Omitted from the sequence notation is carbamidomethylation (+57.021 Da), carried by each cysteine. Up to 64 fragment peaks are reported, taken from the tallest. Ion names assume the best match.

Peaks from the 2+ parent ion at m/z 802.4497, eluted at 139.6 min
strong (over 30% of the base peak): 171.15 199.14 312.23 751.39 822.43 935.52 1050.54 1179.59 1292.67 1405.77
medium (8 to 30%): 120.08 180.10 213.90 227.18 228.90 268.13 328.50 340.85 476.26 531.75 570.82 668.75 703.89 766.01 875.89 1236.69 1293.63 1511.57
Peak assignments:
- 120.08: immonium F
- 171.15: a2
- 199.14: b2
- 227.18: LL internal
- 312.23: b3
- 476.26: y4
- 751.39: y6
- 822.43: y7
- 935.52: y8
- 1050.54: y9
- 1179.59: y10
- 1292.67: y11
- 1405.77: y12
Candidate: VVLLEDLAFQMGLR - 99%
Elemental formula: C73H122N18O20S
Monoisotopic mass: 1602.8803 Da
Matched intensity: 69%
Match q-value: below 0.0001
Organism: Mus musculus
Precursor neutral mass: 1602.885 Da
Residues whose order the peaks leave open: F9-Q10, M11-R14

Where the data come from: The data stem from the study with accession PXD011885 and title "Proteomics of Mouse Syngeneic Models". Sample origin: Mus musculus. Enzyme: trypsin. The instrument in this experiment was Q Exactive; ions were fragmented by HCD.